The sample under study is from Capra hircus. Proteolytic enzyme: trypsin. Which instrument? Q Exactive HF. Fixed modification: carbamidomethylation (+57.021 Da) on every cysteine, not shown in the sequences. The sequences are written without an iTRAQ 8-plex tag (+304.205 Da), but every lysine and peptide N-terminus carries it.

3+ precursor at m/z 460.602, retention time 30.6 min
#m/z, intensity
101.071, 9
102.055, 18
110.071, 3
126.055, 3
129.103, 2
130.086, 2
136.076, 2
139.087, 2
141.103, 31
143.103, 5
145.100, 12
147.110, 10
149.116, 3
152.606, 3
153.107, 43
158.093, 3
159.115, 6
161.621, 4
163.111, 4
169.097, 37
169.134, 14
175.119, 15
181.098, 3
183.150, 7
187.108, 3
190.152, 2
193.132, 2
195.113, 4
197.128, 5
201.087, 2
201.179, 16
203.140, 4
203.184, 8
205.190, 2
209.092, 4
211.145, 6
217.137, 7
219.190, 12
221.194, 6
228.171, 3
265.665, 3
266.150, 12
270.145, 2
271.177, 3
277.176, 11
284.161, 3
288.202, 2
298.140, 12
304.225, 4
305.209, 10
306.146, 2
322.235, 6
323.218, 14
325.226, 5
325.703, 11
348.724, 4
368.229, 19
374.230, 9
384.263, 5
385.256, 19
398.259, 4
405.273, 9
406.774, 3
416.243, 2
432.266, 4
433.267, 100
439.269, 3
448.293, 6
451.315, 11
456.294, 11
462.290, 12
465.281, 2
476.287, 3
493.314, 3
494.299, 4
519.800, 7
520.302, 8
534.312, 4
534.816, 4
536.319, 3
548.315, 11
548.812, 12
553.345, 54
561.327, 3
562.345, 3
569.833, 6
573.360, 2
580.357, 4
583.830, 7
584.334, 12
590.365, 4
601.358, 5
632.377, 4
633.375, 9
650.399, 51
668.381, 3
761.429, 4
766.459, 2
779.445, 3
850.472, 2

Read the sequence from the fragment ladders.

The precursor m/z of 460.602 at charge 3+ translates to a neutral mass of 1378.784 Da.

Series: y; read from: C-terminus; start: water plus a proton (19.018):
y1 175.119: +156.101 = R
y2 288.202: +113.083 = L/I
y3 385.256: +97.054 = P
y4 456.294: +71.038 = A
y5 553.345: +97.051 = P
y6 650.399: +97.054 = P
y7 779.445: +129.046 = E
y8 850.472: +71.027 = A
Going from the last y ion to the whole peptide (MH+): 529.32 = a mass that would fit P + Q, after taking off the terminal +304.21

From the N-terminus, the b series, with one proton (1.007) as its origin:
b1 433.267: +432.260 = Q with the terminal +304.21
b3 601.358: +168.091 = a mass that would fit A + P

Given the precursor mass, the b ion at 433.267 and the y ion at 850.472 break bonds that are 97.06 apart: P

QPAEPPAPLR matches; calculated mass 1378.788 Da. The ladders do not distinguish L from I.

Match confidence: 0.99
Peaks accounted for: 101.071 (imm(Q)), 102.055 (imm(E)), 158.093 (y1-NH3+), 175.119 (y1+), 193.132 (y3++), 266.150 (int(PPA)), 271.177 (y2-NH3+), 277.176 (y5++), 288.202 (y2+), 298.140 (int(PAE)), 325.703 (y6++), 368.229 (y3-NH3+), 385.256 (y3+), 405.273 (a1+), 433.267 (b1+), 439.269 (y4-NH3+), 456.294 (y4+), 476.287 (int(PPAPL)), 536.319 (y5-NH3+), 553.345 (y5+), 573.360 (a3+), 584.334 (b3-NH3+), 601.358 (b3+), 633.375 (y6-NH3+), 650.399 (y6+), 761.429 (y7-H2O+), 779.445 (y7+), 850.472 (y8+)